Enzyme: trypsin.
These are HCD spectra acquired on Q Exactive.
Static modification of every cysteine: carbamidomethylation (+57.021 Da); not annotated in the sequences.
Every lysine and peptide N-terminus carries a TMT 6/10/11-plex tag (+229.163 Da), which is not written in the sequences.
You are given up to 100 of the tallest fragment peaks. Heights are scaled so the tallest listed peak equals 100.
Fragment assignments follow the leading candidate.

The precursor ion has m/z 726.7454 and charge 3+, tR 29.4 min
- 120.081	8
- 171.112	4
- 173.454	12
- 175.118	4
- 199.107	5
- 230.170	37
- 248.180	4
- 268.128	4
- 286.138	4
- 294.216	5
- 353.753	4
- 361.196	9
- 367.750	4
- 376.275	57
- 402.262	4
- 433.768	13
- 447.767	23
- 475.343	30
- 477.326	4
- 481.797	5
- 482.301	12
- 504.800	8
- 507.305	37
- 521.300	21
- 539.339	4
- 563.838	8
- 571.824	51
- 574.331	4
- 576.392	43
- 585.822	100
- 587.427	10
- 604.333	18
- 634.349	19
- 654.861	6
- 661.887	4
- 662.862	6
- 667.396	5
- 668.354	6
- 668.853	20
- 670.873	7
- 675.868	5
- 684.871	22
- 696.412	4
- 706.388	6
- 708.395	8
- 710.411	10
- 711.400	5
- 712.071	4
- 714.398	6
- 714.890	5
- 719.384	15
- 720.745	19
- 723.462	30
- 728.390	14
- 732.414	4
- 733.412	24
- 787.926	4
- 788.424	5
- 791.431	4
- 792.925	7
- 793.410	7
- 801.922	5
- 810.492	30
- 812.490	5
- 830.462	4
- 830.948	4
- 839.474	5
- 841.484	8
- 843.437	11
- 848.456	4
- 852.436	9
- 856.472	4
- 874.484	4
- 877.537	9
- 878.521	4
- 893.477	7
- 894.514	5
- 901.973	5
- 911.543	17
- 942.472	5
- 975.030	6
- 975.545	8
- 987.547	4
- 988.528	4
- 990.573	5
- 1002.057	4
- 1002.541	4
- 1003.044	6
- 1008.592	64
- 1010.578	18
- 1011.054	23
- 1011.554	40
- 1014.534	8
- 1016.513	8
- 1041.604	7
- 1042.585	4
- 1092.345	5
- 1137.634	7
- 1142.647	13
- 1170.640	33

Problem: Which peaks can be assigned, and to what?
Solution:
ion	m/z
y(1)	376.28
y(2)	475.34
y(3)	576.39
y(4)	723.46
y(5)	810.49
y(6)	911.54
y(7)	1008.59
y(7)^2+	504.80
y(8)	1137.63
b(1)	587.43
b(1)^2+	294.22
b(2)^2+	367.75
b(3)^2+	447.77
b(4)	1041.60
b(4)^2+	521.30
b(5)	1170.64
b(5)^2+	585.82
b(6)^2+	634.35
b(7)^2+	684.87
b(8)^2+	728.39
b(9)^2+	801.92
b(10)^2+	852.44
b(11)^2+	901.97
y(7)-H2O	990.57
b(7)-H2O^2+	675.87
b(8)-H2O^2+	719.38
b(9)-H2O^2+	792.93
b(9)-NH3^2+	793.41
b(10)-H2O^2+	843.44
a(5)	1142.65
parent-H2O^3+	720.75
int PT-CO	171.11
int PT	199.11
int PTS-H2O	268.13
int PTS	286.14
immonium F	120.08
whole tag	230.17

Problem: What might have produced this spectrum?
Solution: KFCFEPTSFTVK
Estimated confidence: high, 99%

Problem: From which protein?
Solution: Oxygen-evolving enhancer protein 1-1, chloroplastic (PSBO1, P23321), residues 135 to 146 (not unique: other genes encoding it, 5).